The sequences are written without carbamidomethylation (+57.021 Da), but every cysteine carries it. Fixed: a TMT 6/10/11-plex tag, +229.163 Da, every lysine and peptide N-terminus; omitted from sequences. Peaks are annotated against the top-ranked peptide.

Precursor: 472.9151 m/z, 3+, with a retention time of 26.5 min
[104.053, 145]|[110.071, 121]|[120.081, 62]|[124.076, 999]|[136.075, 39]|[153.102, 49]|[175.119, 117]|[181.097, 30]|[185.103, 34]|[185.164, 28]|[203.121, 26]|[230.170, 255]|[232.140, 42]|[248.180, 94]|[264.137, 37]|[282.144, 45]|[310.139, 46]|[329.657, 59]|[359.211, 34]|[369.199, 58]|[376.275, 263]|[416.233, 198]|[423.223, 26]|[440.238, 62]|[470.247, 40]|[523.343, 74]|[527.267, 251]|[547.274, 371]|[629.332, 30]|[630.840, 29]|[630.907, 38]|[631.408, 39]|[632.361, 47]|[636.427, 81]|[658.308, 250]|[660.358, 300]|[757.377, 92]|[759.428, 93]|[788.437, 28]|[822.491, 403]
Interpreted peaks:
b3+	547.274
b4+	660.358
whole tag	230.170
y5+	527.267
y6+	658.308
b2+	416.233
M immonium	104.053
H immonium	110.071
y1+	175.119
b5+	759.428
y7+	757.377
y6++	329.657
y3+	369.199
a4+	632.361
y2+	232.140
y4+	470.247
y5++	264.137
y3++	185.103
Match: ADMIVMGTHGR
P(correct): 0.99
Modifications: only the fixed ones
Theoretical neutral mass: 1415.7216 Da
Intensity explained: 50%
Bonds covered: 9 of 10
Source protein: Universal stress protein (DQK91_14600, A0A6P1ZEU8)
Protein positions: 107-117
Species: Oceanidesulfovibrio marinus

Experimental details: The biological source of the sample is Oceanidesulfovibrio marinus. Sample conditions: run type: fraction series; strain: CS1; material: cells. Digestion protease: trypsin. Acquisition details: instrument Q Exactive Plus, fragmentation HCD.